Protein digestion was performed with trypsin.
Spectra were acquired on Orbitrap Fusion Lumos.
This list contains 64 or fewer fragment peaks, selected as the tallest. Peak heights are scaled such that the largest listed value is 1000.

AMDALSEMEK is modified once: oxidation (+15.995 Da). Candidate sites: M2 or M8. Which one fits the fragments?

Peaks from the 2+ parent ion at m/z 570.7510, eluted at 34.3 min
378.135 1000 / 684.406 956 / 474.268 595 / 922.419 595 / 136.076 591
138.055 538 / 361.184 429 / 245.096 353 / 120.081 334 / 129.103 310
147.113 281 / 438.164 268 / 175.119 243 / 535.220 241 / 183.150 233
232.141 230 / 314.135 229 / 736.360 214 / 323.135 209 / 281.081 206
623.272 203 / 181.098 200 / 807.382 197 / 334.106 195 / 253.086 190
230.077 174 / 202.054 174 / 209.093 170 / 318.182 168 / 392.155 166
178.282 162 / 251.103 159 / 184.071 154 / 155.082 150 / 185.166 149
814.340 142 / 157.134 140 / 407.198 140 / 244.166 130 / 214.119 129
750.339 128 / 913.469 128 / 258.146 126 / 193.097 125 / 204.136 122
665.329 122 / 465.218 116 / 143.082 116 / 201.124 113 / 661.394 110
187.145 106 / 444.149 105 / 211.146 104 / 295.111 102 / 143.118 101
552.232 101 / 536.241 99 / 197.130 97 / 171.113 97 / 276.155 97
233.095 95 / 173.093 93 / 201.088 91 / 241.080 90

The site turns out to be M2: AM(ox)DALSEMEK. M2 fits y5 at 623.272, y6 at 736.360 and y8 at 922.419; the alternative, M8, fails to.

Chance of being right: 0.99
What each peak is: 147.113 = y1; 276.155 = y2; 407.198 = y3; 536.241 = y4; 623.272 = y5; 736.360 = y6; 807.382 = y7; 922.419 = y8; 334.106 = b3; 129.103 = y1-H2O; 258.146 = y2-H2O; 155.082 = b2-CH4SO